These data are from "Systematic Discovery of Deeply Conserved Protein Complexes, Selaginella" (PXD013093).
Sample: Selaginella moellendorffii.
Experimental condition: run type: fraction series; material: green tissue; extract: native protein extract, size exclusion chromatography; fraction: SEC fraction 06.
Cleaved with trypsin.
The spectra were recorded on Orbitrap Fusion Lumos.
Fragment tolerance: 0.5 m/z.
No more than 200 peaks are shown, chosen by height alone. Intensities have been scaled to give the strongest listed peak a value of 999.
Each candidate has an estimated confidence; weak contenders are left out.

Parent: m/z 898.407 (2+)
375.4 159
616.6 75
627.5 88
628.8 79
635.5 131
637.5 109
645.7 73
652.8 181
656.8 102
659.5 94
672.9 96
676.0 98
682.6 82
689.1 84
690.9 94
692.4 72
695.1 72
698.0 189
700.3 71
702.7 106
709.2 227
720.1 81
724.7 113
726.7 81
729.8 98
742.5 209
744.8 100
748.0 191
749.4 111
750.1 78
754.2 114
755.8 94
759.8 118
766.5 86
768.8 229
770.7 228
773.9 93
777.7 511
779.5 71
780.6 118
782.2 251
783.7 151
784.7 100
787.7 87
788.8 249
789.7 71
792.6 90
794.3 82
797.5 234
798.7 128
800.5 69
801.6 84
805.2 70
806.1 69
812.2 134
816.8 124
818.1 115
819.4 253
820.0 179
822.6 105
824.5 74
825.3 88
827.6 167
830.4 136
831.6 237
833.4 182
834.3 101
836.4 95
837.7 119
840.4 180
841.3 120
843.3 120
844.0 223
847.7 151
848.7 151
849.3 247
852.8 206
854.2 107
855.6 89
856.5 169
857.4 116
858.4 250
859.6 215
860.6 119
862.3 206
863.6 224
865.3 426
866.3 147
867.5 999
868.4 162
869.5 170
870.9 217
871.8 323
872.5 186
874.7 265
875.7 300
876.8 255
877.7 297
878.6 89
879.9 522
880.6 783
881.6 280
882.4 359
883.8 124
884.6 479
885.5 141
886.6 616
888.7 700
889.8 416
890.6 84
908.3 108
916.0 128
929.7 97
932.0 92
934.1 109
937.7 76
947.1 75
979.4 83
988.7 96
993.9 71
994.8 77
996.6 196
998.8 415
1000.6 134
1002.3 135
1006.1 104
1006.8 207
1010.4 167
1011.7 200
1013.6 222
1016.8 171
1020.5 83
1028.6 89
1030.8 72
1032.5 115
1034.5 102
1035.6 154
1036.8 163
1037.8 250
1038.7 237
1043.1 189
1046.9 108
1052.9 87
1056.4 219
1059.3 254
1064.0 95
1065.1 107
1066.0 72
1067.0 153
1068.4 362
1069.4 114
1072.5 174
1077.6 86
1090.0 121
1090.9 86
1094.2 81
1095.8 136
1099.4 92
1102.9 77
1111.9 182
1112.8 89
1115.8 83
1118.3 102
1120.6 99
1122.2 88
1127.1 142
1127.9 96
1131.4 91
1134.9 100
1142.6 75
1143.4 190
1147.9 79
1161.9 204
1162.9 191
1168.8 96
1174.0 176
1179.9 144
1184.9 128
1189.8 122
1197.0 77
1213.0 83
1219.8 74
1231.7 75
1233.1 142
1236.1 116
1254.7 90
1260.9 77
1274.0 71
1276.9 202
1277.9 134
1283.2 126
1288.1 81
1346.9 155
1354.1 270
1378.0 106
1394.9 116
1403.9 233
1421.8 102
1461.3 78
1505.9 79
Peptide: TTSETDYMTEYVVTR
ID confidence: probable, 90%
Molecular formula: C76H118N18O30S; Calculated mass: 1794.7982 Da; Matched intensity: 6%; Protein's organism: Selaginella moellendorffii; Order not fixed by the main ion series: T1-Y7, Y11-V12, V13-R15
Assignments: y7+ at 867.5, y8+ at 998.8, y7+ 13C at 868.4, y3+ at 375.4, y5+ at 637.5, y6+ at 766.5